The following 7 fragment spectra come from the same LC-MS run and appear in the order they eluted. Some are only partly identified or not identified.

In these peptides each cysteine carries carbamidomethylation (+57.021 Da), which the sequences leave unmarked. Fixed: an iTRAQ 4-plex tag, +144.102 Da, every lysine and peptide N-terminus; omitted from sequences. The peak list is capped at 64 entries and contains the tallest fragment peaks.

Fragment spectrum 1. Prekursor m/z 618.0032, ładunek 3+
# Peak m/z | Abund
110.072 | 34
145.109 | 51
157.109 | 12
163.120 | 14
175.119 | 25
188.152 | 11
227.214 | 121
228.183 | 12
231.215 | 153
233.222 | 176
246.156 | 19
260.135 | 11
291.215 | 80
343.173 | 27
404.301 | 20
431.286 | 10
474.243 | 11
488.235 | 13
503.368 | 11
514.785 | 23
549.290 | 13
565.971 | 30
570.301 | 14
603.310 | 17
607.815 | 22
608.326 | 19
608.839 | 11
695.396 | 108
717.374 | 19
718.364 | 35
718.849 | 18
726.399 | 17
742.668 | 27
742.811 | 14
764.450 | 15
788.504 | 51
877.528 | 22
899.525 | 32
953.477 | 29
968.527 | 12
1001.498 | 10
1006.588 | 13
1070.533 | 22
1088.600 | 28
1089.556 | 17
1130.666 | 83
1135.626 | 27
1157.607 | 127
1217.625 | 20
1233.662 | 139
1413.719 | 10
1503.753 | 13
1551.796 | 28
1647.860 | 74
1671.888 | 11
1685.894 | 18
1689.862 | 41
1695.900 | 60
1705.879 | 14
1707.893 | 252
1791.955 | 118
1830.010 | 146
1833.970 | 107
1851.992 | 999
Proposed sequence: KYDEELYGKPR with a sodium ion in place of a proton (+21.982 Da) (unlocalised)
ID confidence: 40%
Not ruled out: something unlisted (60%)
Fragment ions: 145.109 = tag ion, 157.109 = y1-H2O, 175.119 = y1, 488.235 = b5^2, 514.785 = y7^2, 570.301 = y8-H2O^2, 695.396 = b3, 764.450 = y5, 877.528 = y6, 1070.533 = b6-H2O, 1157.607 = y8, 1851.992 = precursor

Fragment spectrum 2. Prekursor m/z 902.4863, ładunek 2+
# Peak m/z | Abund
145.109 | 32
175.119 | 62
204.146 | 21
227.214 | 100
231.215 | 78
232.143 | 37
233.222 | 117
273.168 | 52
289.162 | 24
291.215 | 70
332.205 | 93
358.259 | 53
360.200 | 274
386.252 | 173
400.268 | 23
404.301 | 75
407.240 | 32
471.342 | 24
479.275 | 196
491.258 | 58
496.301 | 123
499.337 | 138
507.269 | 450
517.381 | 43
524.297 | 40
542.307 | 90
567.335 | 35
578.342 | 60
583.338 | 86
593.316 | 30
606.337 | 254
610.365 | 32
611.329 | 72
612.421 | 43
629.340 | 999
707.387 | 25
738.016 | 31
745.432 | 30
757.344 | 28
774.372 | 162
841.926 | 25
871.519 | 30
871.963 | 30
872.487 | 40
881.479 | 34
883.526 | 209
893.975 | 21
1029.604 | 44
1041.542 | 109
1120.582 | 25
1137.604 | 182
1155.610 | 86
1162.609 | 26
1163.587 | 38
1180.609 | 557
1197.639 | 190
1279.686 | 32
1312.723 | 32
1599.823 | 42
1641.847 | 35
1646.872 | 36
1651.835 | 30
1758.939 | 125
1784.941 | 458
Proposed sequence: SGAFVPGIRPGEQTSR via the M+1 peak
ID confidence: 99%
Fragment ions: 145.109 = tag ion, 175.119 = y1, 204.146 = a1, 232.143 = b1, 289.162 = b2, 332.205 = a3, 360.200 = b3, 479.275 = a4, 491.258 = y4, 507.269 = b4, 578.342 = a5, 583.338 = b11-H2O^2, 606.337 = b5, 757.344 = y7-NH3, 774.372 = y7, 1029.604 = b9, 1180.609 = y11-NH3, 1197.639 = y11, 1279.686 = y12-NH3, 1312.723 = b12

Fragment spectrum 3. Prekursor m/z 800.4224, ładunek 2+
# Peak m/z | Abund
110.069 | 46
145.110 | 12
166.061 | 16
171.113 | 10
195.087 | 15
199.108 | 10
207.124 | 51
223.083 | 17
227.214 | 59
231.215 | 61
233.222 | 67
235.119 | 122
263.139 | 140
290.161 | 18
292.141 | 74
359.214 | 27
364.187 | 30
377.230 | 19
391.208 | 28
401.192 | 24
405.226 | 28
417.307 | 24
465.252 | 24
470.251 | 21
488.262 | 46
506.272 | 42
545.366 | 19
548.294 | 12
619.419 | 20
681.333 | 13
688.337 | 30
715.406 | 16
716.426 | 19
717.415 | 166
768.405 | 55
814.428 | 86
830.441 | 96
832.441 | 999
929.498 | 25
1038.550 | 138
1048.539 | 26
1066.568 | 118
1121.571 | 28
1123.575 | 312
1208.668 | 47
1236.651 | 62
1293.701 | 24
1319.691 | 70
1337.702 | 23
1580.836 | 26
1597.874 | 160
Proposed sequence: KQGDDPHGITPF
ID confidence: 99%
Fragment ions: 110.069 = immonium H, 145.110 = tag ion, 171.113 = internal GI, 195.087 = internal HG, 199.108 = internal TP, 207.124 = internal PH-CO, 235.119 = internal PH, 263.139 = y2, 292.141 = internal PHG, 364.187 = y3, 405.226 = internal PHGI, 417.307 = b1, 465.252 = b6^2, 506.272 = internal PHGIT, 545.366 = b2, 717.415 = b4, 768.405 = y7, 814.428 = b5-H2O, 832.441 = b5, 929.498 = b6, 1048.539 = b7-H2O, 1123.575 = b8, 1208.668 = a9, 1236.651 = b9, 1319.691 = b10-H2O, 1337.702 = b10

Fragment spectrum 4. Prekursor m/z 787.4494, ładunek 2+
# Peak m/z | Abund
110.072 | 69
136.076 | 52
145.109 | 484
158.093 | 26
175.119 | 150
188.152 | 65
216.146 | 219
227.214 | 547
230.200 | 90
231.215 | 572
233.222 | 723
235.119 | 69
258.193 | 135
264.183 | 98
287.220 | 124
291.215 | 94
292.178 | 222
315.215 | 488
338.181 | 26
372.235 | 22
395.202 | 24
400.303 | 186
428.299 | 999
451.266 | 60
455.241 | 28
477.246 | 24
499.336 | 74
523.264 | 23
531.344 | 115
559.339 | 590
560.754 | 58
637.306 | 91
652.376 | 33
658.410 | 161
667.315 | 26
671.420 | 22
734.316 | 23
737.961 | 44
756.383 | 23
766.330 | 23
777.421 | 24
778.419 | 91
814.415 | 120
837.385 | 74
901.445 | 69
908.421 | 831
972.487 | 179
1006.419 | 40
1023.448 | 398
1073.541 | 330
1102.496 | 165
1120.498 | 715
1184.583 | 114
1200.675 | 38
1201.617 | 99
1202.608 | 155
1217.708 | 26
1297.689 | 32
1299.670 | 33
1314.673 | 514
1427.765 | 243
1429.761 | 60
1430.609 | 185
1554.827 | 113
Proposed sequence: ILQTASPHELYR via the M+2 peak
ID confidence: 90%
Fragment ions: 110.072 = immonium H, 136.076 = immonium Y, 145.109 = tag ion, 158.093 = y1-NH3, 175.119 = y1, 230.200 = a1, 258.193 = b1, 338.181 = y2, 451.266 = y3, 499.336 = b3, 671.420 = b5, 777.421 = precursor-H2O^2, 814.415 = y6, 901.445 = y7, 972.487 = y8, 1073.541 = y9, 1184.583 = y10-NH3, 1314.673 = y11

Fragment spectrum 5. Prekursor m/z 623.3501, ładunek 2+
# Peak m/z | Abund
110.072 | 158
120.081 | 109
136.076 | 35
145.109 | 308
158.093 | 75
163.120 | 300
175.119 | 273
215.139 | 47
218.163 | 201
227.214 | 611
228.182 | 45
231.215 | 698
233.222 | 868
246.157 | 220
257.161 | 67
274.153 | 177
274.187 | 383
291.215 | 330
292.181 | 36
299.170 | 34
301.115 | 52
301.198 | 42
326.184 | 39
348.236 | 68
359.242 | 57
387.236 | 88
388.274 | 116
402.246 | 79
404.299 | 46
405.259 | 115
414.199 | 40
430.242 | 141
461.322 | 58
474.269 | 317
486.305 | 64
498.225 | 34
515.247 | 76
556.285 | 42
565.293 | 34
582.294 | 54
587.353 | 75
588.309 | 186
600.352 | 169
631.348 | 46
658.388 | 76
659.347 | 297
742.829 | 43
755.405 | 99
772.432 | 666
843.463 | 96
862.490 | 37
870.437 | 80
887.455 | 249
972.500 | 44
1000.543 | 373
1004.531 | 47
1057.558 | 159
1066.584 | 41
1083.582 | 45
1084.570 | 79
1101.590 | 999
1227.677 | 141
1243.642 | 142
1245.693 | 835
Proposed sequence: TLN(deam)NAIAEVR
ID confidence: 90%
Not ruled out: TLNN(deam)AIAEVR (5%)
The doubt is over which residue is modified.
Fragment ions (first sequence): 145.109 = tag ion, 158.093 = y1-NH3, 175.119 = y1, 218.163 = a1, 246.157 = b1, 257.161 = y2-NH3, 274.187 = y2, 299.170 = internal NAI, 301.115 = internal N(deam)NA, 359.242 = b2, 414.199 = internal LN(deam)NA, 474.269 = b3, 587.353 = y5, 588.309 = b4, 631.348 = a5, 658.388 = y6, 659.347 = b5, 755.405 = b6-NH3, 772.432 = b6, 843.463 = b7, 870.437 = y8-NH3, 887.455 = y8, 972.500 = b8, 1000.543 = y9, 1245.693 = precursor

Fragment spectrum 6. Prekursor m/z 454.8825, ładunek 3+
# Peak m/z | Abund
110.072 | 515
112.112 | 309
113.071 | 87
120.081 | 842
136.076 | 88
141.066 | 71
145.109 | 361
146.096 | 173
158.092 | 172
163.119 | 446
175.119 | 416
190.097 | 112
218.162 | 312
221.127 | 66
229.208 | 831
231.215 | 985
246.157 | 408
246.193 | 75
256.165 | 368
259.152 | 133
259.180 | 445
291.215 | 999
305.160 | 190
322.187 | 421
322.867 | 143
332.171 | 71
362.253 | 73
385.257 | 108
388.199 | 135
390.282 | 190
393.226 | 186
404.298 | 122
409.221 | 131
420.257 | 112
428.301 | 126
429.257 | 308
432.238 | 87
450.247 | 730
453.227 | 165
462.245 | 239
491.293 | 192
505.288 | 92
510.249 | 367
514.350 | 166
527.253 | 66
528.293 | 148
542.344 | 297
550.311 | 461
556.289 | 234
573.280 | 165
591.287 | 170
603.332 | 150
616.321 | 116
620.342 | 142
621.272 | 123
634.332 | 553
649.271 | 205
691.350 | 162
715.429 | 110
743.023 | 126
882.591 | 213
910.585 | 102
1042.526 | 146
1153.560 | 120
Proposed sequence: TTCTGVEM(ox)FR via the M+1 peak
ID confidence: 35%
Not ruled out: something unlisted (65%)
Fragment ions: 120.081 = immonium F, 145.109 = tag ion, 158.092 = y1-NH3, 175.119 = y1, 218.162 = a1, 246.157 = b1, 305.160 = y2-NH3, 322.187 = y2

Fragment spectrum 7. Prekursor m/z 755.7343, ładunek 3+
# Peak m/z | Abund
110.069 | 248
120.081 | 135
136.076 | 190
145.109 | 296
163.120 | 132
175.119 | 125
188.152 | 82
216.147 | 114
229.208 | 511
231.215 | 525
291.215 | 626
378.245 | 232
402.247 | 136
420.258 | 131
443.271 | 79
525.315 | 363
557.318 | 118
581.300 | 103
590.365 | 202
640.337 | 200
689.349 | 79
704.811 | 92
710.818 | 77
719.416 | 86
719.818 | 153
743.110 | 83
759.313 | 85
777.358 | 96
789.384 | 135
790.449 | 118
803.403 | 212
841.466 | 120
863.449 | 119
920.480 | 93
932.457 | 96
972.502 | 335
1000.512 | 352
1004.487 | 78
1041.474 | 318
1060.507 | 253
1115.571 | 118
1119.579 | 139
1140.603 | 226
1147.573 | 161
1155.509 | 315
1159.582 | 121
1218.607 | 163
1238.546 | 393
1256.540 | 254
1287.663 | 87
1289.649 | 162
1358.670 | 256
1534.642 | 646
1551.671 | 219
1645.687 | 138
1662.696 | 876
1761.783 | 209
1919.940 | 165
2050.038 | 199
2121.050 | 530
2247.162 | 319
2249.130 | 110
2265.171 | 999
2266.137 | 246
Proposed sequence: unidentified

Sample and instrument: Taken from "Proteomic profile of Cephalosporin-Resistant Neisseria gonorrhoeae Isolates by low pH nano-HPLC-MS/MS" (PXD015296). The analysed material came from Neisseria gonorrhoeae. Conditions of this sample: material: cells; medium: GC agar; time: 20 h growth; extract: whole-cell lysate, tryptic peptides; itraq channels: reference strain ATCC 49226 (114) and three cephalosporin-resistant clinical isolates (115, 116, 117). The peptides result from digestion with trypsin. Spectrometer: Q Exactive.